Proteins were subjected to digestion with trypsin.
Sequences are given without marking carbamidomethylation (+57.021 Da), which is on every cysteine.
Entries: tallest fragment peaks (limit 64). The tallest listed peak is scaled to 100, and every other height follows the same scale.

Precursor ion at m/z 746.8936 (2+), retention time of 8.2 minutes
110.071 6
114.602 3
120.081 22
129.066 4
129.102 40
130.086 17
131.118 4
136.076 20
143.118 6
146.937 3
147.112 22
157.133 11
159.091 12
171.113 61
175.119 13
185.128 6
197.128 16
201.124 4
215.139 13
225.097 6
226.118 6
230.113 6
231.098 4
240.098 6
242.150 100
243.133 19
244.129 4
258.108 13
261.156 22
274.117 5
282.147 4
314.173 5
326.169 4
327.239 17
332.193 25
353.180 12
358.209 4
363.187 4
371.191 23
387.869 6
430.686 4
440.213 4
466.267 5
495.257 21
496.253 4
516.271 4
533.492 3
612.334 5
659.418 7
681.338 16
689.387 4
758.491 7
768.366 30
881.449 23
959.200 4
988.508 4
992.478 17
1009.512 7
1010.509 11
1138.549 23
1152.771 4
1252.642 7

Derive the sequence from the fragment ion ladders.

In neutral form, the 2+ precursor at m/z 746.8936 has a mass of 1491.773 Da.

y series, read from the C-terminus, beginning at water plus a proton (19.018):
y1 147.112: +128.094 = K
y2 261.156: +114.044 = N
y3 332.193: +71.037 = A
y4 495.257: +163.064 = Y
y5 681.338: +186.081 = W
y6 768.366: +87.028 = S
y7 881.449: +113.083 = L/I
y8 1009.512: +128.063 = Q
y9 1138.549: +129.037 = E
Remainder from the last y ion to MH+: 354.23 = a gap of unknown composition

b ladder, starting at 1.007 for a proton, read from the N-terminus:
b2 171.113: +170.106 = a gap that may be A + V, or G + L/I (this step gives no order)
b3 242.150: +71.037 = A
b? 612.334: +370.184 = a gap of unknown composition

Joining the ladders at b 242.150 and y 1138.549: 113.09 = L/I

Combined: <gap 170.106>ALEQLSWYANK. These steps give only the mass of each gap. Read L as L or I.

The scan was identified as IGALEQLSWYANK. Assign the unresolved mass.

Gap 170.106 -> IG (170.106)
Calculated mass 1491.772 Da; observed 1491.773 Da.

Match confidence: very strong
Annotated peaks:
242.150 → b3
171.113 → b2
129.102 → y1-18
768.366 → y6
332.193 → y3
1138.549 → y9
881.449 → y7
371.191 → int LEQ
261.156 → y2
147.112 → y1
495.257 → y4
136.076 → imm(Y)
243.133 → int LE
992.478 → y8-17
130.086 → y1-17
681.338 → y5
258.108 → int EQ
215.139 → int LE-28
159.091 → imm(W)
353.180 → int LEQ-18
157.133 → int AL-28
1009.512 → y8
143.118 → a2
240.098 → int EQ-18
185.128 → int AL
230.113 → int EQ-28
612.334 → b6
274.117 → int SW
466.267 → b5-18
314.173 → int ALE
496.253 → y8-18^2+
244.129 → y2-17
201.124 → int LS
129.066 → int GA